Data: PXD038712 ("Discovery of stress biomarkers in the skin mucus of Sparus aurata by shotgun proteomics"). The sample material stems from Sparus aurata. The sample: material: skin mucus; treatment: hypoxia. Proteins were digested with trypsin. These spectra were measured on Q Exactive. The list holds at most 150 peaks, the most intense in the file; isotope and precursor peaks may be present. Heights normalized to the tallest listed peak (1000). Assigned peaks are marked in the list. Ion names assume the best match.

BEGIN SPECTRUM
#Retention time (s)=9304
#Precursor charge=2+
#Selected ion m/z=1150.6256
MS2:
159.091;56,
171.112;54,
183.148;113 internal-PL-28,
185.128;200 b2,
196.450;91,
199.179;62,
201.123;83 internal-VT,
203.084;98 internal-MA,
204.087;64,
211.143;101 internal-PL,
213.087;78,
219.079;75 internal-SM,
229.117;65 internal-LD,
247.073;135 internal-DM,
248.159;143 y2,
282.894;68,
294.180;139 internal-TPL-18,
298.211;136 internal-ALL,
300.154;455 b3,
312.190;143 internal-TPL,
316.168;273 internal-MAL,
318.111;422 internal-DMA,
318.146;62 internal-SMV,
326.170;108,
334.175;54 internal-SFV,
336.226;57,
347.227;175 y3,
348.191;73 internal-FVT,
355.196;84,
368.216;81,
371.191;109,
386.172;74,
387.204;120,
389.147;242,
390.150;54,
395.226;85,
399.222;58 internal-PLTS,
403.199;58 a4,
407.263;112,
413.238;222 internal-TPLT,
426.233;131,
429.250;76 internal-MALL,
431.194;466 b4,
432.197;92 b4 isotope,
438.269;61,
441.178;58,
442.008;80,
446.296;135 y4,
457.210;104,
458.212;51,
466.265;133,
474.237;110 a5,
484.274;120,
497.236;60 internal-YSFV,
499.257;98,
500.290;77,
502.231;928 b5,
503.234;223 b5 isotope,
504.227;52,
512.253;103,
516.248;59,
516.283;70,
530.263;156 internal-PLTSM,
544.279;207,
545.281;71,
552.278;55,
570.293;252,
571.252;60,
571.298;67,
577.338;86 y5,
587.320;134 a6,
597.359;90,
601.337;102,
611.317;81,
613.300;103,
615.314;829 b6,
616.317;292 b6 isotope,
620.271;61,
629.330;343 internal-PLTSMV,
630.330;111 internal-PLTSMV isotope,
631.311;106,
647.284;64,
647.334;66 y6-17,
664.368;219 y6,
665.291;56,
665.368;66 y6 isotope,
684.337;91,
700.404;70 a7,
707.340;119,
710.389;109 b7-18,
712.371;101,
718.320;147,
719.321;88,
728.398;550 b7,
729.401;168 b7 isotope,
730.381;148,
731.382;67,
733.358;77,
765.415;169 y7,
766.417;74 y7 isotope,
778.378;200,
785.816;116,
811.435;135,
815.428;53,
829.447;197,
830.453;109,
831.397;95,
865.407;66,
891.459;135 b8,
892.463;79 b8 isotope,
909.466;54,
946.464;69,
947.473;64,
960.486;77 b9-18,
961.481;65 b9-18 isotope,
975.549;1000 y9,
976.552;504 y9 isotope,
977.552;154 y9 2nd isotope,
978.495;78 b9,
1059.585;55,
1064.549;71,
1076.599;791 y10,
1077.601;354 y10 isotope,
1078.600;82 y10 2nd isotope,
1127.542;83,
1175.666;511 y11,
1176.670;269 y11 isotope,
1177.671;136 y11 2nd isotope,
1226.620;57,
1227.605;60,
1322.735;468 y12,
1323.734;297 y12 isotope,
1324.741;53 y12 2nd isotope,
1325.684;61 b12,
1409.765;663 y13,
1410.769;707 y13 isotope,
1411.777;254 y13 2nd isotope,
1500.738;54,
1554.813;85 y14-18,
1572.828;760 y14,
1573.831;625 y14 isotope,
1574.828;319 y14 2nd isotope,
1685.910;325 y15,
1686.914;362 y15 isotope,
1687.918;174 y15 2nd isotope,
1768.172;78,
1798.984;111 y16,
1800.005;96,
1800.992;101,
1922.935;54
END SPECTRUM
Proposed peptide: ALDMALLYSFVTPLTSMVVTK (99%)
Formula: C106H174N22O30S2
Monoisotopic mass: 2299.2208 Da
Cleavages seen: 17 of 20
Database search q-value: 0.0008
Taxon: Sparus aurata
Precursor neutral mass: 2299.237 Da
Residues the ladder does not order: A1-L2, P13-L14, T20-K21